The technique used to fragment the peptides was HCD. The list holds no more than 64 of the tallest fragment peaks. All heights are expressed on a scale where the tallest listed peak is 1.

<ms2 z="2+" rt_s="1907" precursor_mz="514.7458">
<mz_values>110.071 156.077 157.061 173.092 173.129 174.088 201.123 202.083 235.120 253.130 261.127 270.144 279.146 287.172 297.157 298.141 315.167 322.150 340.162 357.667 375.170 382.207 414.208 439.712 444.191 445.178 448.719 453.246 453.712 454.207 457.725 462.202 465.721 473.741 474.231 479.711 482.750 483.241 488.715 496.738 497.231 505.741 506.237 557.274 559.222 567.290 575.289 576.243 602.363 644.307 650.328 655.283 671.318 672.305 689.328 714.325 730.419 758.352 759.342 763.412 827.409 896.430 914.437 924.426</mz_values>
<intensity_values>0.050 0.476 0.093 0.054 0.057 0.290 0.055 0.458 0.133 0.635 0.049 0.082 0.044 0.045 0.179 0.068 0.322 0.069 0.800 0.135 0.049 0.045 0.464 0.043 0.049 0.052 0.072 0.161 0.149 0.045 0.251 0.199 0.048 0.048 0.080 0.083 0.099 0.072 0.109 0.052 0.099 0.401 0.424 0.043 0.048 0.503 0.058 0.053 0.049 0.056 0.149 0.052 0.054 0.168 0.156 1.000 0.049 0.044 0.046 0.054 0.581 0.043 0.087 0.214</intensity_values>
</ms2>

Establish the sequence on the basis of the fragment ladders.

The precursor has m/z 514.7458 and charge 2+, which gives a neutral mass of 1027.477 Da.

y ions: C-terminus first, starting mass water plus a proton (19.018):
y1 156.077: +137.059 = H
y2 253.130: +97.053 = P
y3 340.162: +87.032 = S
y4 453.246: +113.084 = L/I
y5 567.290: +114.044 = N
y6 714.325: +147.035 = M(+15.99)
y7 827.409: +113.084 = L/I
y8 914.437: +87.028 = S
From the last y ion to the intact peptide (MH+): 114.05 = N

b series from the N-terminal end, starting value H+ (1.007):
b2 202.083: +201.076 = a gap consistent with N + S
b3 315.167: +113.084 = L/I
b4 462.202: +147.035 = M(+15.99)
b5 576.243: +114.041 = N
b6 689.328: +113.085 = L/I
Delta mass, final b ion to full peptide (MH+ minus water): 321.15 = residues not identified by this step

The peptide that matches is NSLM(ox)NLSPH, with a calculated mass of 1027.476 Da. The steps do not tell L from I, so the letters chosen there are not shown by the ladders.

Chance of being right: 99%
Peak labels: 110.071: imm(H) | 156.077: y1 | 173.129: int SL-CO | 174.088: a2 | 201.123: int SL | 202.083: b2 | 235.120: y2-H2O | 253.130: y2 | 261.127: int LM(ox) | 287.172: a3 | 297.157: b3-H2O | 298.141: b3-NH3 | 315.167: b3 | 322.150: y3-H2O | 340.162: y3 | 357.667: y6 2+ | 375.170: int LM(ox)N | 382.207: y7-CH4SO 2+ | 414.208: y7 2+ | 444.191: b4-H2O | 445.178: b4-NH3 | 448.719: y8-H2O 2+ | 453.246: y4 | 457.725: y8 2+ | 462.202: b4 | 482.750: prec-CH4SO 2+ | 505.741: prec-H2O 2+ | 506.237: prec-NH3 2+ | 559.222: b5-NH3 | 567.290: y5 | 576.243: b5 | 650.328: y6-CH4SO | 671.318: b6-H2O | 672.305: b6-NH3 | 689.328: b6 | 714.325: y6 | 758.352: b7-H2O | 759.342: b7-NH3 | 763.412: y7-CH4SO | 827.409: y7 | 896.430: y8-H2O | 914.437: y8